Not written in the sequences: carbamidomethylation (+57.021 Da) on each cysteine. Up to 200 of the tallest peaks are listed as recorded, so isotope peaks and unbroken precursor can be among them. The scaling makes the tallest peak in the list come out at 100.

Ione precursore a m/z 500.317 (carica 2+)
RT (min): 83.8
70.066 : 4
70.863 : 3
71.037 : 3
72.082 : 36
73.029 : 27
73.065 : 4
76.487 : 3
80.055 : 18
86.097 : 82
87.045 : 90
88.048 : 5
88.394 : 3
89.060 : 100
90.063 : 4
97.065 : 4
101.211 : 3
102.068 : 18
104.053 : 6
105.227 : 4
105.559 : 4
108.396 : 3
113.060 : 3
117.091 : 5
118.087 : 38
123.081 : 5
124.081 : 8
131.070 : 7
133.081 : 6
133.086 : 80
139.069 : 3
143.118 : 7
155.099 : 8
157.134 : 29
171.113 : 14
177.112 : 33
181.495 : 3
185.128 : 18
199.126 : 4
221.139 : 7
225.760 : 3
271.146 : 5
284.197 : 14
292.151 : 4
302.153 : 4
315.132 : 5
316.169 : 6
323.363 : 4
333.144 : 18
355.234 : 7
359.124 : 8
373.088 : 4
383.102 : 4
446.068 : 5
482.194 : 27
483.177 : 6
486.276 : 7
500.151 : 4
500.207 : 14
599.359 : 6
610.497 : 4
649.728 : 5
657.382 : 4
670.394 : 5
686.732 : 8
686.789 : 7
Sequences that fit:
- ALMVALLGLV	0.95
Chemical formula: C47H86N10O11S
Bond coverage: 5 of 9
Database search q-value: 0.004
Protein match: Ornithine carbamoyltransferase (argF, Q55497)
Position in protein: 299-308
Species: Synechocystis sp.
Measured neutral mass: 998.619 Da
Fragment matches: 72.082 = immonium V; 86.097 = immonium L/I; 104.053 = immonium M; 118.087 = y(1); 157.134 = a(2); 185.128 = b(2); 284.197 = internal-VAL; 302.153 = internal-MVA; 316.169 = b(3); 355.234 = internal-ALLG; 486.276 = b(5); 599.359 = b(6)

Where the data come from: In terms of species, the sample is from Synechocystis sp. PCC 6803 substr. GT-I. Sample details: strain: PCC 6803 substrain GT-I; material: cells; medium: BG-11; setting: turbidostat photobioreactor, artificial day-night light regime, 7% CO2. Digestion protease: trypsin. MS instrument: Q Exactive HF | fragmentation: HCD.